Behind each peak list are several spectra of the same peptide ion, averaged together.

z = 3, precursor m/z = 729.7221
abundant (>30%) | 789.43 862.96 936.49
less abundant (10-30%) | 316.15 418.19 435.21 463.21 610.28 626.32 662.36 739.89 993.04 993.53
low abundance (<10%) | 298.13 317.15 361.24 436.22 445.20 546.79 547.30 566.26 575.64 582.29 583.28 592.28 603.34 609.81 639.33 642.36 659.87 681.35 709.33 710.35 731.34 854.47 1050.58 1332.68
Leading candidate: SDLFFVC(+57.02)LLRPLSYDITK, very strong
PTMs: carbamidomethylation on C7; Formula: C102H159N23O28S; Share of listed intensity explained: 91%; Order not fixed by the main ion series: P11-S13, Y14-D15, I16-K18
Ions assigned:
ion	m/z
y3	361.24
y5	639.33
y8	936.49
y9^2	546.79
y10^2	603.34
y11^2	659.87
y12^2	739.89
y13^2	789.43
y14^2	862.96
y16^2	993.04
y16^3	662.36
y17^2	1050.58
b3	316.15
b4	463.21
b5	610.28
b6	709.33
b10^2	626.32
y14-17^2	854.47
b3-18	298.13
b4-18	445.20
b5-18	592.28
a4	435.21
a5	582.29
a6	681.35
b3 iso1	317.15
a4 iso1	436.22
y9^2 iso1	547.30
y16^2 iso1	993.53

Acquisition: Organism(s): Zea mays. Fragmentation by CID.